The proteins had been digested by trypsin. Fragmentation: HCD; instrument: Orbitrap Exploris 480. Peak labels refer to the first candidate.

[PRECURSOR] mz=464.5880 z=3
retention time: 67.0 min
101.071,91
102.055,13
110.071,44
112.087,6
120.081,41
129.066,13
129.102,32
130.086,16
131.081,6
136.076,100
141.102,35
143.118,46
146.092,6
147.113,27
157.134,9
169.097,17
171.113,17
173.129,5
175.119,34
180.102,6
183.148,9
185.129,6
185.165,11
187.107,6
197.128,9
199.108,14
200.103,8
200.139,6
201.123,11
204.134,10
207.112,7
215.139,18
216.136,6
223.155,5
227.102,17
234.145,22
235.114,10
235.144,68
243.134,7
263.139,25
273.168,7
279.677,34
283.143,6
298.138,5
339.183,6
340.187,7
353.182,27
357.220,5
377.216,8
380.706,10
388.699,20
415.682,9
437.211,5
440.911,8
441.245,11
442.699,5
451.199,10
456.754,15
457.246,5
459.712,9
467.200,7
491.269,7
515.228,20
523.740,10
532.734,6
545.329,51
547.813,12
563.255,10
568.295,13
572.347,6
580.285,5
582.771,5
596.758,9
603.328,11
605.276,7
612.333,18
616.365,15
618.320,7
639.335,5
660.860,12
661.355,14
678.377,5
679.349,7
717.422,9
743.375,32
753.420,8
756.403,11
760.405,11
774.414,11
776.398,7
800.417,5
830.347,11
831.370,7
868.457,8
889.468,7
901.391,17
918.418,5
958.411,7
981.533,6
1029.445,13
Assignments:
102.055  immonium E
110.071  immonium H
129.102  y1-H2O
130.086  y1-NH3
141.102  a2
147.113  y1
169.097  b2
216.136  y2-H2O
234.145  y2
273.168  y5++
298.138  b3
340.187  internal PEL
377.216  y7++
388.699  b7++
437.211  internal LDHA
440.911  y12+++
441.245  y12+++ iso1
491.269  y9++
545.329  y5
547.813  y10++
568.295  internal PELLD
603.328  y11-H2O++
612.333  y11++
616.365  y6
639.335  b6
660.860  y12++
753.420  y7
776.398  b7
868.457  y8
981.533  y9
Match: APELLDHAPTISK
Probability: 0.99
Other contenders: nothing close
Modified residues: none
Chemical formula: C62H102N16O20
Theoretical neutral mass: 1390.7456 Da
Intensity explained: 31%
Cleavages seen: 10 of 12
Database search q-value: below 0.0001
From protein: Conserved hypothetical exported protein (pRL80052, Q1M9G4)
Species: Rhizobium johnstonii
Residues the ladder does not order: P9-I11